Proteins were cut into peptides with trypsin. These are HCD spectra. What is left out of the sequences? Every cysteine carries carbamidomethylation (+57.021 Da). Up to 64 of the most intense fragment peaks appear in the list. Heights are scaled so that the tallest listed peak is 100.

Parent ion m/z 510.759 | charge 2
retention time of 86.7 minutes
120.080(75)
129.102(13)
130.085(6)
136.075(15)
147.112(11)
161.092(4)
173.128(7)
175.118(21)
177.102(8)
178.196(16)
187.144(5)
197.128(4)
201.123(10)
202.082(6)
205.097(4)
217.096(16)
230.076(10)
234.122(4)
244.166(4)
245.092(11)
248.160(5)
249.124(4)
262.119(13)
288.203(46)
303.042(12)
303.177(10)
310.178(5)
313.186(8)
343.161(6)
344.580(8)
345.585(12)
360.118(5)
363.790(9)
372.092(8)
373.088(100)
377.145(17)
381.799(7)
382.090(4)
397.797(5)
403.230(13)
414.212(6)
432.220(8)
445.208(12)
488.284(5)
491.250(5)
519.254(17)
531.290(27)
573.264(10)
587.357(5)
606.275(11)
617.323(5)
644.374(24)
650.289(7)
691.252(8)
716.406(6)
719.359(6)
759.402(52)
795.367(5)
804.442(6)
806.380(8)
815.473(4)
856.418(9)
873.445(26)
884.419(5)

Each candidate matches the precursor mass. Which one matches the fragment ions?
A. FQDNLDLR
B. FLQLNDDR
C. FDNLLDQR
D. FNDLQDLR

D.

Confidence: 0.99
Assigned peaks: [(120.08, "imm(F)"), (759.40, "y_6"), (288.20, "y_2"), (531.29, "y_4"), (873.45, "y_7"), (644.37, "y_5"), (175.12, "y_1"), (377.15, "b_3"), (403.23, "y_3"), (262.12, "b_2"), (245.09, "b_2-NH3"), (230.08, "int ND"), (856.42, "y_7-NH3"), (202.08, "int ND-CO"), (343.16, "int NDL"), (360.12, "b_3-NH3"), (234.12, "a_2")]